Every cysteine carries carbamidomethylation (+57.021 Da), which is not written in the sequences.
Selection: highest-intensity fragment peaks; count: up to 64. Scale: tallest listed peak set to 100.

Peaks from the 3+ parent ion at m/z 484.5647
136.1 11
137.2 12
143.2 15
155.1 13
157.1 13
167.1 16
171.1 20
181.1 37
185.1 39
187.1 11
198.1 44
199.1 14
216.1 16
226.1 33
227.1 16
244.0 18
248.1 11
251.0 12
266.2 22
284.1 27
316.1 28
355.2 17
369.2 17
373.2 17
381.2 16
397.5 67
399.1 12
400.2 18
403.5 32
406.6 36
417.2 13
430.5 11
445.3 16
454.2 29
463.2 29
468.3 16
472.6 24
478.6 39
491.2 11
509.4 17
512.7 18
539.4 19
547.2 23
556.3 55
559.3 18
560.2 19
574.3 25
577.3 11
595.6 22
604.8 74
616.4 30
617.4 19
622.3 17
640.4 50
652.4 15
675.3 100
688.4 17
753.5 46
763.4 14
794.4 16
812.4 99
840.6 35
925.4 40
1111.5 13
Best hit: QDPSVLHTEEMR[Label:13C(6)15N(4)] (0.99)
Chemical formula: C53[13C]6H96N14[15N]4O22S
Calculated mass: 1450.6750 Da
Backbone bonds with an ion: 10 of 11
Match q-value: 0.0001
Peak labels:
m/z 185.1: y1
m/z 216.1: a2
m/z 226.1: b2-H2O
m/z 244.0: b2
m/z 316.1: y2
m/z 400.2: a4
m/z 403.5: y10+++
m/z 406.6: y6++
m/z 445.3: y3
m/z 463.2: y7++
m/z 478.6: precursor-H2O+++
m/z 512.7: y8++
m/z 556.3: y9++
m/z 574.3: y4
m/z 604.8: y10++
m/z 622.3: b6-H2O
m/z 640.4: b6
m/z 675.3: y5
m/z 794.4: y6-H2O
m/z 812.4: y6
m/z 925.4: y7
m/z 1111.5: y9

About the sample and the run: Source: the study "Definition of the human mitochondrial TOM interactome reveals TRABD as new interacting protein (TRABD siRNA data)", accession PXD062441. Origin (species): Homo sapiens. Sample conditions: strain: HEK293 Flp-In T-REx; material: whole cell lysate; medium: SILAC DMEM high glucose with 10% dialyzed FBS; time: 72 h after siRNA transfection; silac mix: TRABD siRNA versus non-targeting siRNA. Protein cleavage by trypsin. The spectra come from Orbitrap Ascend, and fragmentation was by HCD. The fragment scans are low resolution (about ±0.5 m/z).